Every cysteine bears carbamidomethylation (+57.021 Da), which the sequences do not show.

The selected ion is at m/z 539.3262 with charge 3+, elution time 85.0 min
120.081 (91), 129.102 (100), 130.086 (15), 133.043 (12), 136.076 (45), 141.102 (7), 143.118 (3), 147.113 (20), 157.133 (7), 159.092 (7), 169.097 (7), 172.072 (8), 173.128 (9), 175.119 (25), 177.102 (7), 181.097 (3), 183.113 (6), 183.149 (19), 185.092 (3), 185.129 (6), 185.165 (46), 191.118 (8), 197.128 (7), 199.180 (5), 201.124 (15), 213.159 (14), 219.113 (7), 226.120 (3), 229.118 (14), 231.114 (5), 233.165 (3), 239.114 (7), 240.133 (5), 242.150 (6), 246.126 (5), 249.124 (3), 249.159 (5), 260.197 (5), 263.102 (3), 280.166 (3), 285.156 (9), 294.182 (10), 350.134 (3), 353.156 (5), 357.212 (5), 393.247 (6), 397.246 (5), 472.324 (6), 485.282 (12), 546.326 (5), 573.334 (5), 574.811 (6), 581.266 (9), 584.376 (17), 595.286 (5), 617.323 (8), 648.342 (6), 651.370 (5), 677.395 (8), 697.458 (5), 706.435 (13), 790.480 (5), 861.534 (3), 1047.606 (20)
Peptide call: LVEVKPSLVIDYLK, good
Modifications: none | Monoisotopic mass: 1614.9596 Da | Mass error: -1.8 ppm | Cleavages seen: 5 of 13 | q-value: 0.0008 | Taxon: Homo sapiens
Interpreted peaks: 147.113 y1 | 260.197 y2 | 651.370 y5 | 1047.606 y9 | 213.159 b2 | 129.102 y1-H2O | 130.086 y1-NH3 | 185.165 a2 | 357.212 int(EVK) | 397.246 int(PSLV) | 136.076 imm Y

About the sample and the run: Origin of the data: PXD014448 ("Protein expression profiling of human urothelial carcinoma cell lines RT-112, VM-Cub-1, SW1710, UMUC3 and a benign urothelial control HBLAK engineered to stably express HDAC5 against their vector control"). This sample is of Homo sapiens origin. Sample details: strain: UM-UC-3; material: cultured cells; genotype: empty vector control; health: urothelial carcinoma; medium: DMEM GlutaMAX with 10% fetal calf serum. enzyme=trypsin. These are HCD spectra acquired on Q Exactive.